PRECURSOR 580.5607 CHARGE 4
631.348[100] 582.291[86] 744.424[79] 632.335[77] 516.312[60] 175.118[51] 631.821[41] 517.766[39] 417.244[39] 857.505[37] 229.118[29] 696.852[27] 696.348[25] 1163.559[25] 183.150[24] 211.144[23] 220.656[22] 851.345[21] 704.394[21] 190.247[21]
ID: KLAPHAESAEEVEALLDVLER
Probability: 0.99
Next best: none
PTMs: none
Molecular formula: C101H167N27O35
Backbone bonds with an ion: 9 of 20
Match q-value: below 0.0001
From protein: Regulatory protein RecX (recX, Q1LR73)
Species: Cupriavidus metallidurans
Order not shown by the fragments: K1-E10, L16-D17, L19-E20
Peak labels:
b(11) 2+ 582.291
y(6) 744.424
y(4) 516.312
y(1) 175.118
b(12) 2+ 631.821
b(10) 2+ 517.766
y(3) 417.244
y(7) 857.505
int(EV) 229.118
b(13) 2+ isotope 696.852
b(13) 2+ 696.348
b(11) 1163.559

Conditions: Derived from Cupriavidus metallidurans CH34. Sample details: medium: Tris-buffered mineral salt medium with sodium gluconate. Digested with trypsin. Which instrument and fragmentation? Orbitrap Exploris 480 and HCD.